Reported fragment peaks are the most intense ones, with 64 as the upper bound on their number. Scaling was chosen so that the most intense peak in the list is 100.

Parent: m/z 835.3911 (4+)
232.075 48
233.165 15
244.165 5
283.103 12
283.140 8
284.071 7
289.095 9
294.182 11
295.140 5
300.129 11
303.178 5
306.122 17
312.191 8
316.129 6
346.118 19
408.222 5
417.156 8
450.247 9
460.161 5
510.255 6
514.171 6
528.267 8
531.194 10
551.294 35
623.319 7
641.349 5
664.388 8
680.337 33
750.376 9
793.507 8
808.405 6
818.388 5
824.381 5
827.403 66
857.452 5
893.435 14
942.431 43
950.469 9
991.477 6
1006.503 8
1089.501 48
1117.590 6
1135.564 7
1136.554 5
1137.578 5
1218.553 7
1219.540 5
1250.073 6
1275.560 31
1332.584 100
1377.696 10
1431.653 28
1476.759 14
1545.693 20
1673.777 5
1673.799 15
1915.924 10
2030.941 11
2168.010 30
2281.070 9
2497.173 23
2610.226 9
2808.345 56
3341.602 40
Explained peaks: 232.08 (b2), 289.10 (b3), 294.18 (int. PTL-H2O), 300.13 (int. GQN), 303.18 (y2), 312.19 (int. PTL), 346.12 (int. C(cam)GQ), 417.16 (b4), 450.25 (y3), 460.16 (int. C(cam)GQN), 514.17 (b5-NH3), 528.27 (int. PTLSE), 531.19 (b5), 551.29 (y4), 641.35 (int. PTLSEI), 680.34 (y5), 824.38 (b8-H2O), 827.40 (y6), 942.43 (y7), 1089.50 (y8), 1218.55 (y9), 1275.56 (y10), 1332.58 (y11), 1431.65 (y12), 1545.69 (y13), 1673.80 (y14), 1915.92 (y16), 2030.94 (y17), 2168.01 (y18), 2281.07 (y19), 2497.17 (y21), 2610.23 (y22), 2808.35 (y24)
ID: AC(cam)GQNPTLSEIHDLEKNVGGEFDFETFQR
Conf.: very high, 99%
Other candidates: none found
Modifications: carbamidomethylation on C2
Molecular formula: C144H216N40O50S
Calculated mass: 3337.5310 Da
Intensity explained: 73%
Cleavages seen: 23 of 28
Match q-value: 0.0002
Source protein: Calmodulin (BJF96_g8368, A0A2J8DTS5)
Protein positions: 32-60

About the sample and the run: Sample: Verticillium dahliae JR2. Conditions of this sample: strain: JR2; material: mycelium; medium: potato dextrose medium; time: 5 days growth; extract: GFP-Trap pull-down eluate. Protease used: trypsin. Instrument: Q Exactive HF. The peak lists were processed by MaxQuant, which moves fragments of known charge to their 1+ m/z.